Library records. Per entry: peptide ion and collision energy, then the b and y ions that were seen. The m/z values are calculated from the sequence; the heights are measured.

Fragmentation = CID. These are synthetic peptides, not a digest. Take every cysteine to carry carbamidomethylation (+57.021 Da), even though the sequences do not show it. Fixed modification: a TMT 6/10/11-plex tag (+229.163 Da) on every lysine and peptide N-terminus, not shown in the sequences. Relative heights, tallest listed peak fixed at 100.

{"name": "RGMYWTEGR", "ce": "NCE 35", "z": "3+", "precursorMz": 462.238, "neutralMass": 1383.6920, "ions": [[175.119, 5, "y1"], [193.639, 2, "b1^2+"], [222.150, 2, "b2^2+"], [231.619, 2, "y4^2+"], [232.140, 49, "y2"], [287.670, 2, "b3^2+"], [361.183, 9, "y3"], [369.202, 7, "b4^2+"], [386.271, 1, "b1"], [406.190, 2, "y6^2+"], [443.293, 3, "b2"], [471.711, 2, "y7^2+"], [500.221, 1, "y8^2+"], [512.765, 11, "b6^2+"], [574.333, 2, "b3"], [577.287, 100, "b7^2+"], [605.797, 13, "b8^2+"], [648.310, 14, "y5"], [737.397, 3, "b4"], [811.373, 2, "y6"], [923.476, 2, "b5"], [999.435, 1, "y8"]]}

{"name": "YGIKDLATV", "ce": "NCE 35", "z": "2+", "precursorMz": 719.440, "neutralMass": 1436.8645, "ions": [[393.234, 4, "b1"], [450.255, 3, "b2"], [460.802, 4, "b4^2+"], [518.282, 100, "y5"], [563.339, 3, "b3"], [574.858, 18, "b6^2+"], [610.376, 48, "b7^2+"], [660.900, 23, "b8^2+"], [875.540, 4, "y6"], [1035.624, 1, "b5"], [1045.646, 7, "y8"]]}

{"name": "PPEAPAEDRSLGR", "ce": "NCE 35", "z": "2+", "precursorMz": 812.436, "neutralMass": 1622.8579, "ions": [[432.257, 33, "y4"], [536.281, 7, "y10^2+"], [553.318, 70, "b3"], [588.358, 67, "y5"], [596.812, 10, "b9^2+"], [624.355, 33, "b4"], [640.328, 3, "b10^2+"], [696.870, 7, "b11^2+"], [703.385, 23, "y6"], [721.408, 3, "b5"], [725.380, 77, "b12^2+"], [792.445, 3, "b6"], [921.488, 33, "b7"], [1000.517, 10, "y9"], [1036.515, 100, "b8"], [1071.554, 23, "y10"], [1192.616, 7, "b9"], [1297.650, 7, "y12"], [1449.754, 10, "b12"]]}

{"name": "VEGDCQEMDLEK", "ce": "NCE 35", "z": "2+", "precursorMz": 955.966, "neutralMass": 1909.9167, "ions": [[329.239, 11, "b1"], [376.276, 32, "y1"], [458.281, 27, "b2"], [505.318, 13, "y2"], [515.303, 6, "b3"], [618.402, 100, "y3"], [630.330, 87, "b4"], [733.429, 18, "y4"], [790.360, 8, "b5"], [791.850, 2, "y11^2+"], [864.470, 28, "y5"], [918.419, 13, "b6"], [993.512, 11, "y6"], [1047.461, 26, "b7"], [1121.571, 6, "y7"], [1178.502, 12, "b8"], [1281.602, 63, "y8"], [1293.529, 99, "b9"], [1396.629, 5, "y9"], [1406.613, 12, "b10"], [1453.650, 32, "y10"], [1535.656, 30, "b11"], [1582.693, 23, "y11"]]}

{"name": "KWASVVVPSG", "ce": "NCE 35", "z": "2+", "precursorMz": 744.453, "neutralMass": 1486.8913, "ions": [[260.124, 4, "y3"], [515.826, 9, "b5^2+"], [565.360, 41, "b6^2+"], [614.895, 100, "b7^2+"], [663.421, 1, "b8^2+"], [706.937, 3, "b9^2+"], [1030.645, 1, "b5"], [1129.713, 4, "b6"], [1228.782, 15, "b7"]]}